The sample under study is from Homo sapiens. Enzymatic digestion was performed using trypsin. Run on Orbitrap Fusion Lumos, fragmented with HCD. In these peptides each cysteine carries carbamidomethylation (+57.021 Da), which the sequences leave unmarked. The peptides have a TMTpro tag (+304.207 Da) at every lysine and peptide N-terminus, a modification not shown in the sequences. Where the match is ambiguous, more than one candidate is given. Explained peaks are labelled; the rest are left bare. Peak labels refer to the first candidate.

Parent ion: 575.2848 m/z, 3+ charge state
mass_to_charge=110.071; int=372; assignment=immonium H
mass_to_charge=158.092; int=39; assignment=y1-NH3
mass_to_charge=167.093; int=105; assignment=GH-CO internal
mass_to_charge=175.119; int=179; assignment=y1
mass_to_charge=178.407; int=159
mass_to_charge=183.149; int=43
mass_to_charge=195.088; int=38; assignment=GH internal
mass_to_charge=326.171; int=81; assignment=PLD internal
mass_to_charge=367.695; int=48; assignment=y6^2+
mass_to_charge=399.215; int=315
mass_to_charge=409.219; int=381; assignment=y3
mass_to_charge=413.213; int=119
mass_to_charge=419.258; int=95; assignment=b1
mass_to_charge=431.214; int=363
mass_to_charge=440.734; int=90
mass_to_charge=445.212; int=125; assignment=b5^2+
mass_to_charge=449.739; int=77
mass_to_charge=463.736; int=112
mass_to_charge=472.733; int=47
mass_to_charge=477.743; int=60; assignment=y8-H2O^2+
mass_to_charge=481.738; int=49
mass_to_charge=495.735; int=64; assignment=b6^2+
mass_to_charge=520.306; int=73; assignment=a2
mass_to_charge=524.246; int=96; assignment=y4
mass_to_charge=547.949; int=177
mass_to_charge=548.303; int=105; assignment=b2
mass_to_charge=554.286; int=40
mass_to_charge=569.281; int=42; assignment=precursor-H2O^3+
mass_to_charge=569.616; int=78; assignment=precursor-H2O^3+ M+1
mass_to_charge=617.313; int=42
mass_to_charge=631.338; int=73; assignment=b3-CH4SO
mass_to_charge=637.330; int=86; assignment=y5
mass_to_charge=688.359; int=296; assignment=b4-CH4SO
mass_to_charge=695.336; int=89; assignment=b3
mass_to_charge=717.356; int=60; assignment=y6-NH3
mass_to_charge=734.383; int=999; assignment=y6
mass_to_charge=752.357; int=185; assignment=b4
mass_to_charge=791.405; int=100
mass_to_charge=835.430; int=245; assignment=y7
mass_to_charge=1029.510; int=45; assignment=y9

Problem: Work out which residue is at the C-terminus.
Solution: Arginine, written R.

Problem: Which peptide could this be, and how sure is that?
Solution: {"NEM(+15.99)GHTPLDYAR": "near certain, 99%"}

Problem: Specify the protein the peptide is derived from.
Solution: Mitochondrial disaggregase (CLPB, Q9H078), residues 296 to 307.

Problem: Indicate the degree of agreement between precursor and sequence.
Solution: The calculated m/z comes out at 575.2846, for an error of +0.3 ppm.

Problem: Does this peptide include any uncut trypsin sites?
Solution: No, none.